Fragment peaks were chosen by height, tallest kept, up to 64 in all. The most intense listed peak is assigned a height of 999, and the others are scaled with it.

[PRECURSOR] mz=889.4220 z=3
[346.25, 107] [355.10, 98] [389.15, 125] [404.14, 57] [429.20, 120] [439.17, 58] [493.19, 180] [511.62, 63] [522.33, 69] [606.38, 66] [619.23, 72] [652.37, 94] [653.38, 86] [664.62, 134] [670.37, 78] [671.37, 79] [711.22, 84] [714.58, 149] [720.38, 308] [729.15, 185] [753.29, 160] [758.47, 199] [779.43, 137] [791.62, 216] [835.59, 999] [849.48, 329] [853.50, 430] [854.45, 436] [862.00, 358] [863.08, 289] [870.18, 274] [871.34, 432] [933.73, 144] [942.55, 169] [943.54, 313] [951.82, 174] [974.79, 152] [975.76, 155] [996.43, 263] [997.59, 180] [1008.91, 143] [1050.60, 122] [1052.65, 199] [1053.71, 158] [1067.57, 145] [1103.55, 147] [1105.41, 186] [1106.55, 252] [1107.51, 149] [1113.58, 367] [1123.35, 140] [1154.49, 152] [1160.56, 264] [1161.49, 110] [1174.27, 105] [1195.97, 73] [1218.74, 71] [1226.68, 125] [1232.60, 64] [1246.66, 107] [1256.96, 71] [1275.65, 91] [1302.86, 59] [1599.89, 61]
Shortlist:
* YIH[+57.0215]LNELLTNDESAFENLM[+15.9949]GNR, 25%
* [+57.0215]-YIHLNELLTNDESAFENLM[+15.9949]GNR, 20%
* YIHLNE[+57.0215]LLTNDESAFENLM[+15.9949]GNR, 15%
* YIHLNELLTND[+57.0215]ESAFENLM[+15.9949]GNR, 5%
These differ only in where the modification sits.
Neutral mass: 2665.244 Da
Fragment matches (first sequence): 346.25 (y3) | 493.19 (y4) | 606.38 (y5) | 720.38 (y6) | 849.48 (y7) | 996.43 (y8) | 1067.57 (y9) | 1154.49 (y10) | 1195.97 (y20^2) | 1599.89 (b13) | 1246.66 (b21^2) | 670.37 (a5) | 791.62 (b13-H2O^2 or y20-H2O^3) | 997.59 (y8 M+1)

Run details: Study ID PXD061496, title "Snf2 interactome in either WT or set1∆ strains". Taxon: Saccharomyces cerevisiae. Experimental condition: material: Snf2-GFP affinity purification; extract: GFP nanobody pull-down, in-gel trypsin digest. Enzymatic digestion was performed using trypsin. Recorded on Orbitrap Fusion. Fragment m/z values are accurate only to about 0.5.